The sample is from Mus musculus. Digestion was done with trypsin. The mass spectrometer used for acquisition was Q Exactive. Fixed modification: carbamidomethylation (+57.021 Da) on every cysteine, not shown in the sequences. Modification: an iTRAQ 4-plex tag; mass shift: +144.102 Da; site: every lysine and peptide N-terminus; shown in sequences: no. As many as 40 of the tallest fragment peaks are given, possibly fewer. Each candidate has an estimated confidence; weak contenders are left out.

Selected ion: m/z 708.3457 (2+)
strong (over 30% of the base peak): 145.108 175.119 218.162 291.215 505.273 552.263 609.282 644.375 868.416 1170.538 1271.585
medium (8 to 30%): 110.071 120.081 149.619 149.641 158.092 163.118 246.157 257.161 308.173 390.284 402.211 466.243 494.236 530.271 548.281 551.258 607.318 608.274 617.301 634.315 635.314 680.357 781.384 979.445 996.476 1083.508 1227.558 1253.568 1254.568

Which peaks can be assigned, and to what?
y1 +R at 175.12, y5 at 505.27, y6 +E at 634.32, y7 +F at 781.38, y8 +S at 868.42, y9 +Q at 996.48, y10 +S at 1083.51, y11 +S at 1170.54, b1 +T at 246.16, b4 +SSQ at 548.28, b5 +S at 635.31, y1-NH3 at 158.09, y2-NH3 at 257.16, y9-NH3 at 979.45, b3-H2O at 402.21, b4-H2O at 530.27, b5-H2O at 617.30, a1 at 218.16, a5 at 607.32, F immonium at 120.08, intact tag at 145.11

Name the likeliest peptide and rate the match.
1. TSSQSFESGSVR: near certain, 99%

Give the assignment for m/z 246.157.
Ion: b1. m/z: 246.157. Corresponds to the first residue (T), charge 1+.

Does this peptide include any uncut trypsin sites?
None were missed.

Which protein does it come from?
Peptide-N(4)-(N-acetyl-beta-glucosaminyl)asparagine amidase (Ngly1, Q9JI78), residues 568 to 579.

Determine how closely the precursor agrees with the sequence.
The error is -2.9 ppm, given a calculated m/z of 708.3478.